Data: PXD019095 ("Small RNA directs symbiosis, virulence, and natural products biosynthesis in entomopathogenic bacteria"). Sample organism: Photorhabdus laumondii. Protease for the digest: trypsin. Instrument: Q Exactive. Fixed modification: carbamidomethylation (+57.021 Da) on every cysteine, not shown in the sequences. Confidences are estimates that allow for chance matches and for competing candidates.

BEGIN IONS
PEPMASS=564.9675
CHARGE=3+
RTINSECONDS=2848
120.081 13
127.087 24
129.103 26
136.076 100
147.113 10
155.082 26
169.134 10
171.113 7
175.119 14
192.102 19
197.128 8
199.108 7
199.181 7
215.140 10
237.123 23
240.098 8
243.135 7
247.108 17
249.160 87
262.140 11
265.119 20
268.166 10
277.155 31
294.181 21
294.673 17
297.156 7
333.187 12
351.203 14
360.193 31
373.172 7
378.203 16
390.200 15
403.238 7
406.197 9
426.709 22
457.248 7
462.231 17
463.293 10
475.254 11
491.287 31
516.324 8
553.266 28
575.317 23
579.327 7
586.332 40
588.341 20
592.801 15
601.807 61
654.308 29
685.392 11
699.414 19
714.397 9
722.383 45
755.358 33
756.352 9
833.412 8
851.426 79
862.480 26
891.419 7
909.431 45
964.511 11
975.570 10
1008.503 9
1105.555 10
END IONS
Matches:
1) YTIIPPVGPTTYQDK, 99%
Modified residues: none; Share of listed intensity explained: 57%; Neutral mass: 1691.881 Da
Matched peaks:
  127.09 internal GP-CO
  129.10 y1-H2O
  136.08 Y immonium
  147.11 y1
  155.08 internal GP
  169.13 internal PV-CO
  171.11 internal PT-CO
  197.13 internal PV
  199.11 internal PT
  215.14 internal TI
  237.12 a2
  247.11 b2-H2O
  262.14 y2
  265.12 b2
  294.18 internal PPV
  351.20 internal PPVG
  360.19 b3-H2O
  373.17 y3-NH3
  378.20 b3
  390.20 y3
  426.71 y7^2
  463.29 a4
  491.29 b4
  553.27 y4
  588.34 b5
  592.80 y11-H2O^2
  601.81 y11^2
  654.31 y5
  685.39 b6
  755.36 y6
  756.35 y6 13C
  891.42 y8-H2O
  909.43 y8
  1008.50 y9
  1105.56 y10
Probably mixed in: YLEFLESAR, charge 2, m/z 564.29; its peaks: y1 175.12, b2 277.16, y3 333.19, b3 406.20, y4 462.23, y5 575.32, y6 722.38, y7 851.43, y8 964.51